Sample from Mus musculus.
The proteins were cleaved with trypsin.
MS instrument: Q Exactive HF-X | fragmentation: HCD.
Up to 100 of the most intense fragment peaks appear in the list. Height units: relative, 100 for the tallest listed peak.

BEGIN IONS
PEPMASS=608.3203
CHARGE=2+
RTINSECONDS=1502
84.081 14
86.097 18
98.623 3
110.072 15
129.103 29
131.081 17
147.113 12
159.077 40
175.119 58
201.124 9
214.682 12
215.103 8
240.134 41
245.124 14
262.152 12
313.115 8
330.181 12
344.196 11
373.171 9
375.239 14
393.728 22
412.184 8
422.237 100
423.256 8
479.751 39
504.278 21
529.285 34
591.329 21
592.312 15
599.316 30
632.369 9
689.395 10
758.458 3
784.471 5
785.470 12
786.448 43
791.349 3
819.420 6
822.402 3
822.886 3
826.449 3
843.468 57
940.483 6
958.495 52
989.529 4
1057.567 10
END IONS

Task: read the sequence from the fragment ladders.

The precursor appears at m/z 608.3203 with charge 2+; its neutral mass is 1214.626 Da.

y ions: C-terminus first, starting mass water plus a proton (19.018):
y1 175.119: +156.101 = R
y2 262.152: +87.033 = S
y3 375.239: +113.087 = L/I
y4 504.278: +129.039 = E
y5 632.369: +128.091 = K
y6 689.395: +57.026 = G
y7 786.448: +97.053 = P
y8 843.468: +57.020 = G
y9 958.495: +115.027 = D
y10 1057.567: +99.072 = V
Delta (MH+ - last y): 158.07 = a mass that would fit A + S, or G + T

b fragments, read from the N-terminus, starting with one proton (1.007):
b2 159.077: +158.070 = a mass that would fit A + S, or G + T
b4 373.171: +214.094 = a mass that would fit D + V

These steps get as far as [158.070]VDGPGKELSR, leaving the gaps open. L is written for L/I.

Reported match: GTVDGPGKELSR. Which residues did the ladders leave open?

The gap of 158.070 is GT, calculated 158.069.
Its calculated mass is 1214.626 Da, and the precursor gives 1214.626.

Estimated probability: 0.99
Peak assignments: immonium K-NH3 (84.081) | immonium L/I (86.097) | a2 (131.081) | b2 (159.077) | y1 (175.119) | internal TV (201.124) | internal VD (215.103) | b3-H2O (240.134) | y2-NH3 (245.124) | y2 (262.152) | b4 (373.171) | y3 (375.239) | y7++ (393.728) | b5-H2O (412.184) | y8++ (422.237) | y9++ (479.751) | y4 (504.278) | y10++ (529.285) | precursor-H2O++ (599.316) | y5 (632.369) | y6 (689.395) | y7 (786.448) | y8-NH3 (826.449) | y8 (843.468) | y9-H2O (940.483) | y9 (958.495) | y10 (1057.567)